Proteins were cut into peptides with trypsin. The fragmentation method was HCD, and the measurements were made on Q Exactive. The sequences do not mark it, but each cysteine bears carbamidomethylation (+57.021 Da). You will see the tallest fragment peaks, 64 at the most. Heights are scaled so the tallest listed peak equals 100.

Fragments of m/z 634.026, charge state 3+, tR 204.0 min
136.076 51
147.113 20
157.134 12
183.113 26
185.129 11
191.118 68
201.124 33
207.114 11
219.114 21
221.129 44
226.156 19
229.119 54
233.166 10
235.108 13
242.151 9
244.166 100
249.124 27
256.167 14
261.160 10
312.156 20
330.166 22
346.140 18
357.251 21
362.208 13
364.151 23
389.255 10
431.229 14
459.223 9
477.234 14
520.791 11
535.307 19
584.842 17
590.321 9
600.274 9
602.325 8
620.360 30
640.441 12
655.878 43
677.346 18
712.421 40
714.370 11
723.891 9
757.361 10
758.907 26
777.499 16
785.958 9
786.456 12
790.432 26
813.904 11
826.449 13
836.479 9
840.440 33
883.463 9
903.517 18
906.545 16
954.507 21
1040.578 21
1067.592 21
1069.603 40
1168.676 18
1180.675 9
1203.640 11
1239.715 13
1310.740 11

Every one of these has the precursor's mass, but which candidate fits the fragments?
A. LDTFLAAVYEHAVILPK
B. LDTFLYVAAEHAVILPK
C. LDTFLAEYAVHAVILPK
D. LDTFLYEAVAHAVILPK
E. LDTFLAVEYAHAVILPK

A
How many b and y ions match? 22 for A, 16 for B, 17 for C, 15 for D and 17 for E.

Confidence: 99%
Identified fragments: y1 +K 147.113, y2 +P 244.166, y3 +L 357.251, y6 +AVI 640.441, y7 +H 777.499, y7 2+ 389.255, y8 +E 906.545, y9 +Y 1069.603, y9 2+ 535.307, y10 +V 1168.676, y10 2+ 584.842, y11 +A 1239.715, y11 2+ 620.360, y12 +A 1310.740, y12 2+ 655.878, y13 2+ +L 712.421, y14 2+ +F 785.958, y15 2+ +T 836.479, b2 +LD 229.119, b3 +T 330.166, b4 +F 477.234, b5 +L 590.321, y2-H2O 226.156, b3-H2O 312.156, b4-H2O 459.223, a2 201.124, int(LA-CO) 157.134, int(LA) 185.129, int(TF-CO) 221.129, int(FL-CO) 233.166, int(AAV) 242.151, int(TF) 249.124, int(LAA) 256.167, int(FL) 261.160, int(DTF-H2O) 346.140, int(TFL) 362.208, int(DTF) 364.151, imm Y 136.076, y14 2+ 13C 786.456